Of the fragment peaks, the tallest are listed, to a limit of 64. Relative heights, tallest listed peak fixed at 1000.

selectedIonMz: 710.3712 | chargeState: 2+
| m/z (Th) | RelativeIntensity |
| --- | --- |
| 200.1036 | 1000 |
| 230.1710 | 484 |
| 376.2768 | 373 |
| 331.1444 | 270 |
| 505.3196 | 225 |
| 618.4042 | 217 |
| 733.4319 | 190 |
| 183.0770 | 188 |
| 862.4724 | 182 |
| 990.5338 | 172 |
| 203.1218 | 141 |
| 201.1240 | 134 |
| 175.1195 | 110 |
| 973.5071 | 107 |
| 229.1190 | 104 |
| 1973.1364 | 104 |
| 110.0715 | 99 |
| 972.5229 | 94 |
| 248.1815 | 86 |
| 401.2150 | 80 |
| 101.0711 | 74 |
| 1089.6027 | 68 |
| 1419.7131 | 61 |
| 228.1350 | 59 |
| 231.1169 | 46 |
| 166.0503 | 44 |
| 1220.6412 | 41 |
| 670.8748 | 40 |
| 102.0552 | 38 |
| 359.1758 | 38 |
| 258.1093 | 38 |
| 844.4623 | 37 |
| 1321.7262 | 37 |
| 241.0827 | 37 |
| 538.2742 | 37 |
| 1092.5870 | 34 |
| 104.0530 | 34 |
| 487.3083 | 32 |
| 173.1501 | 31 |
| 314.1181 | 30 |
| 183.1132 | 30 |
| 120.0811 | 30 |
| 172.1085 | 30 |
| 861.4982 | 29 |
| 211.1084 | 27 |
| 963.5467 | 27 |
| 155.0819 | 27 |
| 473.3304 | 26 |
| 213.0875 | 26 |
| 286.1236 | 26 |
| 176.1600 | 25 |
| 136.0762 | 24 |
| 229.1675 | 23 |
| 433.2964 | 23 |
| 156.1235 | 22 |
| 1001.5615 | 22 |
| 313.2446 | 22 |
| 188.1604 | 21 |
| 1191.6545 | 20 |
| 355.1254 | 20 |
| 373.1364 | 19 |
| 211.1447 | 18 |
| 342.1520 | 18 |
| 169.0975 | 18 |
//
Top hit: AQMVQEDLEK[TMT6plex], high
Formula: C57[13C]4H103N14[15N]O21S
Monoisotopic mass: 1418.7278 Da
Precursor mass error: +0.0 ppm
Bond coverage: 8 of 9
Protein's organism: Homo sapiens
Measured neutral mass: 1418.728 Da
Peaks accounted for: 101.0711 imm Q, 102.0552 imm E, 104.0530 imm M, 172.1085 a2, 183.0770 b2-NH3, 200.1036 b2, 201.1240 internal DL-CO, 203.1218 internal MV-CO, 228.1350 internal VQ, 229.1190 internal DL, 230.1710 cleaved tag, 231.1169 internal MV, 258.1093 internal QE, 314.1181 b3-NH3, 331.1444 b3, 355.1254 internal QED-H2O, 359.1758 internal QMV, 373.1364 internal QED, 376.2768 y1, 487.3083 y2-H2O, 505.3196 y2, 618.4042 y3, 733.4319 y4, 844.4623 y5-H2O, 862.4724 y5, 972.5229 y6-H2O, 973.5071 y6-NH3, 990.5338 y6, 1089.6027 y7, 1220.6412 y8

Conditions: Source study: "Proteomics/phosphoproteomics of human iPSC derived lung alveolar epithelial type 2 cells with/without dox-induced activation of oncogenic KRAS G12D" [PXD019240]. The sample was taken from Homo sapiens. Experimental condition: strain: iPSC line with NKX2-1 GFP and SFTPC tdTomato reporters; material: iPSC-derived alveolar epithelial type 2 cells; genotype: doxycycline-inducible KRAS G12D in AAVS1; extract: whole proteome; tmt mix: doxycycline vs vehicle. Protein cleavage by trypsin. Source instrument: Q Exactive HF-X. Fragments with a clear isotope pattern were recalculated as singly charged ions.